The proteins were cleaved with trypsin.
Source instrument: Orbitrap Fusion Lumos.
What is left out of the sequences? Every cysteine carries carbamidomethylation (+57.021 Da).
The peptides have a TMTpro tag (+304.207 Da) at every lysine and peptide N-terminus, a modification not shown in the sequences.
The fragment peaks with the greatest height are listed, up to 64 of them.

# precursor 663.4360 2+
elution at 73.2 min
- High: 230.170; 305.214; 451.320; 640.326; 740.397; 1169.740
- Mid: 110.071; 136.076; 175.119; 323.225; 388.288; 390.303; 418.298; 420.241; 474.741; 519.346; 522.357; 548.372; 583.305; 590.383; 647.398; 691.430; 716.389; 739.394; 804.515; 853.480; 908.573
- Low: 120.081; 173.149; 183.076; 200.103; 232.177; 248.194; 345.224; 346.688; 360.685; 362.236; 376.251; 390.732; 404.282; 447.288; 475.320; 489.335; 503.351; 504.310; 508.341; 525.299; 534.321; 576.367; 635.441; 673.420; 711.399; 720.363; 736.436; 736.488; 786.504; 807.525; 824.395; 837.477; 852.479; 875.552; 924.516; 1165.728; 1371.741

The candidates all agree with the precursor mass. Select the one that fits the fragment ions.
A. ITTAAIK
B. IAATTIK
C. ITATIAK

Choice C, ITATIAK. Count of matched b and y ions: 8 for A, 5 for B and 12 for C.

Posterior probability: 99%
Fragment matches: 451.32 is y1, 305.21 is cleaved tag, 418.30 is b1, 691.43 is b4, 522.36 is y2, 390.30 is a1, 519.35 is b2, 590.38 is b3, 908.57 is y6, 804.52 is b5, 635.44 is y3, 736.49 is y4, 673.42 is b4-H2O, 786.50 is b5-H2O, 807.53 is y5, 875.55 is b6